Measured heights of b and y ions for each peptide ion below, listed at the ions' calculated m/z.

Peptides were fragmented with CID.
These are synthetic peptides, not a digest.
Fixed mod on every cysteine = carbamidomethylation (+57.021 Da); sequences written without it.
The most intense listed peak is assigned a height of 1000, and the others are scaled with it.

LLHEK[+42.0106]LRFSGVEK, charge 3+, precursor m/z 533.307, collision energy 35
* 227.175[34] (b2)
* 364.234[68] (b3)
* 466.787[17] (b7(2+))
* 468.269[34] (y8(2+))
* 493.277[34] (b4)
* 553.322[68] (y9(2+))
* 617.843[390] (y10(2+))
* 661.883[68] (b11(2+))
* 663.382[17] (b5)
* 686.373[1000] (y11(2+))
* 726.404[186] (b12(2+))
* 742.915[68] (y12(2+))

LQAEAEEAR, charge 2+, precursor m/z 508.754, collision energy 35
* 175.119[10] (y1)
* 242.150[340] (b2)
* 246.156[40] (y2)
* 313.187[90] (b3)
* 375.199[50] (y3)
* 442.230[60] (b4)
* 452.212[70] (y8(2+))
* 504.241[20] (y4)
* 575.278[170] (y5)
* 642.309[20] (b6)
* 704.321[180] (y6)
* 771.352[10] (b7)
* 775.358[1000] (y7)
* 842.389[10] (b8)

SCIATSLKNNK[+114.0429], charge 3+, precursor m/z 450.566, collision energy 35
* 248.070[420] (b2)
* 261.156[100] (y1)
* 309.172[20] (y4(2+))
* 361.154[120] (b3)
* 365.714[30] (y5(2+))
* 375.199[60] (y2)
* 409.230[110] (y6(2+))
* 432.191[950] (b4)
* 459.754[140] (y7(2+))
* 488.250[50] (b9(2+))
* 489.242[60] (y3)
* 495.272[610] (y8(2+))
* 533.239[30] (b5)
* 545.271[140] (b10(2+))
* 551.814[1000] (y9(2+))
* 617.337[140] (y4)
* 620.271[30] (b6)
* 631.830[40] (y10(2+))
* 730.421[40] (y5)
* 733.355[10] (b7)
* 817.453[40] (y6)
* 918.500[20] (y7)

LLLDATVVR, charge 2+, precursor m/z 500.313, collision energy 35
* 175.119[12] (y1)
* 227.175[370] (b2)
* 274.187[86] (y2)
* 330.687[12] (y6(2+))
* 340.259[86] (b3)
* 373.256[62] (y3)
* 387.229[99] (y7(2+))
* 443.771[49] (y8(2+))
* 455.286[111] (b4)
* 474.303[161] (y4)
* 526.324[49] (b5)
* 545.341[136] (y5)
* 627.371[37] (b6)
* 660.367[346] (y6)
* 726.440[25] (b7)
* 773.452[1000] (y7)
* 825.508[25] (b8)
* 886.536[37] (y8)

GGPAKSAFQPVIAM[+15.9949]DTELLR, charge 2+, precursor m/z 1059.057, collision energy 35
* 401.287[40] (y3)
* 411.235[70] (b5)
* 498.267[50] (b6)
* 530.330[20] (y4)
* 569.304[120] (b7)
* 577.322[20] (b12(2+))
* 631.377[200] (y5)
* 686.358[40] (b14(2+))
* 716.373[170] (b8)
* 743.872[20] (b15(2+))
* 746.404[50] (y6)
* 794.395[10] (b16(2+))
* 810.427[10] (y14(2+))
* 844.431[570] (b9)
* 893.440[80] (y7)
* 917.990[100] (y16(2+))
* 941.484[30] (b10)
* 953.509[10] (y17(2+))
* 964.477[220] (y8)
* 1002.035[40] (y18(2+))
* 1030.546[10] (y19(2+))
* 1040.552[90] (b11)
* 1077.561[90] (y9)
* 1153.636[210] (b12)
* 1176.629[20] (y10)
* 1224.674[40] (b13)
* 1273.682[1000] (y11)
* 1371.709[30] (b14)
* 1401.741[200] (y12)
* 1486.736[130] (b15)
* 1548.809[180] (y13)
* 1619.846[100] (y14)
* 1706.878[210] (y15)
* 1716.826[20] (b17)
* 1834.973[10] (y16)
* 1942.994[20] (b19)

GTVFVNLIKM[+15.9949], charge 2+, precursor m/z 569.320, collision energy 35
* 166.053[179] (y1)
* 258.145[36] (b3)
* 294.148[1000] (y2)
* 367.217[464] (y6(2+))
* 405.213[143] (b4)
* 407.232[500] (y3)
* 440.752[214] (y7(2+))
* 486.797[357] (b9(2+))
* 490.286[250] (y8(2+))
* 504.282[500] (b5)
* 520.316[500] (y4)
* 540.810[1000] (y9(2+))
* 618.325[107] (b6)
* 634.359[679] (y5)
* 731.409[357] (b7)
* 733.428[464] (y6)
* 844.493[1000] (b8)
* 880.496[571] (y7)
* 972.588[1000] (b9)
* 979.565[71] (y8)

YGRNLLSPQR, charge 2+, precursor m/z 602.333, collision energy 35
* 175.119[256] (y1)
* 221.092[47] (b2)
* 300.677[23] (y5(2+))
* 303.178[47] (y2)
* 357.219[116] (y6(2+))
* 359.206[47] (b6(2+))
* 377.193[349] (b3)
* 400.230[512] (y3)
* 402.722[23] (b7(2+))
* 451.248[47] (b8(2+))
* 487.262[977] (y4)
* 491.236[256] (b4)
* 492.291[163] (y8(2+))
* 515.277[93] (b9(2+))
* 520.802[163] (y9(2+))
* 713.430[465] (y6)
* 717.404[698] (b6)
* 804.436[1000] (b7)
* 827.473[907] (y7)
* 901.489[47] (b8)
* 1029.548[814] (b9)

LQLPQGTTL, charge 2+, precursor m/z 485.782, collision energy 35
* 233.150[100] (y2)
* 242.150[240] (b2)
* 334.197[30] (y3)
* 355.234[850] (b3)
* 391.219[120] (y4)
* 452.287[30] (b4)
* 519.277[30] (y5)
* 580.345[220] (b5)
* 616.330[1000] (y6)
* 637.367[50] (b6)
* 729.414[20] (y7)
* 738.414[120] (b7)
* 839.462[120] (b8)
* 857.473[20] (y8)

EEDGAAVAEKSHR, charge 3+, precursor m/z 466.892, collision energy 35
* 264.156[20] (y4(2+))
* 328.677[20] (y5(2+))
* 364.196[250] (y6(2+))
* 399.210[20] (y3)
* 413.730[270] (y7(2+))
* 449.249[820] (y8(2+))
* 484.767[290] (y9(2+))
* 513.278[640] (y10(2+))
* 570.791[1000] (y11(2+))